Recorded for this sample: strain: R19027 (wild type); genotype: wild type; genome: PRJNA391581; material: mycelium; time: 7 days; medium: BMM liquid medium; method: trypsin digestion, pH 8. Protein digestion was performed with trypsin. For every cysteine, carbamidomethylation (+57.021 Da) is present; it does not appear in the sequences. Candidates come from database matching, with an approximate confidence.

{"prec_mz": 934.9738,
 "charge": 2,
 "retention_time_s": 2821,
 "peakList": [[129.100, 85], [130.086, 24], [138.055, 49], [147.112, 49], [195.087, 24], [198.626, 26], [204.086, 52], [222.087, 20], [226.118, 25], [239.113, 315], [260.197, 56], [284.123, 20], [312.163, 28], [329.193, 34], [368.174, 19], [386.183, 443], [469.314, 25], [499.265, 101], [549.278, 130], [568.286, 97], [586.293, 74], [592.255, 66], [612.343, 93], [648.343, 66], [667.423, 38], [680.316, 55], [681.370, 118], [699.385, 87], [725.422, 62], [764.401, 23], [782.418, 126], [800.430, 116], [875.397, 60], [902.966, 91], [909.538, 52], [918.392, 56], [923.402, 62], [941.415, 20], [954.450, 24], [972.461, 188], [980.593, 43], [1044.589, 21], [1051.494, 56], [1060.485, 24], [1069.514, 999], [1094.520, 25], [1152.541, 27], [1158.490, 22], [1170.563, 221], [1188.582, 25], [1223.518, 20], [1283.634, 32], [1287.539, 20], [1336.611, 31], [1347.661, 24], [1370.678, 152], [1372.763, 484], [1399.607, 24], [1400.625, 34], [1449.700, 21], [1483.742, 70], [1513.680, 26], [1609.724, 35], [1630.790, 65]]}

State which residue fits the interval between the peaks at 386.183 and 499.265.
Peak-to-peak difference 113.082; matches leucine or isoleucine (L/I), residue mass 113.084.

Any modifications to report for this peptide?
Modifications to report: none.

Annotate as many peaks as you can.
130.086 y(1)-NH3; 147.112 y(1); 239.113 b(2); 368.174 b(3)-H2O; 386.183 b(3); 499.265 b(4); 568.286 b(5)-H2O; 586.293 b(5); 592.255 y(5); 681.370 b(6)-H2O; 699.385 b(6); 782.418 b(7)-H2O; 800.430 b(7); 954.450 y(9)-H2O; 972.461 y(9); 1051.494 y(10)-H2O; 1069.514 y(10); 1152.541 y(11)-H2O; 1170.563 y(11); 1283.634 y(12); 1370.678 y(13)

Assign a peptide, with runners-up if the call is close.
THFISLTPPPSVSDQDK, firm, 99%

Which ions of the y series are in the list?
y1, y5, y9, y10, y11, y12 and y13.